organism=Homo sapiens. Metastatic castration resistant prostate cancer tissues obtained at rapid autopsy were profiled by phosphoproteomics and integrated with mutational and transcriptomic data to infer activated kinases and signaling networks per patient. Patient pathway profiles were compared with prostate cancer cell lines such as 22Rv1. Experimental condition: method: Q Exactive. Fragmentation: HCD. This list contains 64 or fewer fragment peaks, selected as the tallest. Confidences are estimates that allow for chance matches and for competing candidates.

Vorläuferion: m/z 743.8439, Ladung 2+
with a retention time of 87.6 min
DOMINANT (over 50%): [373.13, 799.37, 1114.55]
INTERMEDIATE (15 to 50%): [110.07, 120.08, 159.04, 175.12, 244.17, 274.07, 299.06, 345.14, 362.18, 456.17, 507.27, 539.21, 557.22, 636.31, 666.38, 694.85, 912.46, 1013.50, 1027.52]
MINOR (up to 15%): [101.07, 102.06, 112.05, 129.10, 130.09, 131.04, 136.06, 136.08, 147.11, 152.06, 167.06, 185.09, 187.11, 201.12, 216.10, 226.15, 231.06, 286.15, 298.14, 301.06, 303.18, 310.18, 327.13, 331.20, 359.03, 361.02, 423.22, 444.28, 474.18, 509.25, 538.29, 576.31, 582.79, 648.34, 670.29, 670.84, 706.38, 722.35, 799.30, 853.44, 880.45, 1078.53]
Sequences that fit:
- (carb)-DDVTTLYEGFQR | 99%
Calculated monoisotopic mass: 1485.6736 Da; Share of listed intensity explained: 58%; Protein: Long-chain-fatty-acid--CoA ligase 1 (ACSL1, P33121); Protein positions: 87-98; Protein's organism: Homo sapiens; Order not shown by the fragments: G9-F10
Peak identities:
101.07  imm Q
102.06  imm E
120.08  imm F
131.04  a1
136.08  imm Y
159.04  b1
175.12  y1
201.12  internal VT
274.07  b2
286.15  y2-NH3
303.18  y2
345.14  a3
373.13  b3
456.17  b4-H2O
474.18  b4
507.27  y4
557.22  b5-H2O
636.31  y5
799.37  y6
912.46  y7
1013.50  y8
1114.55  y9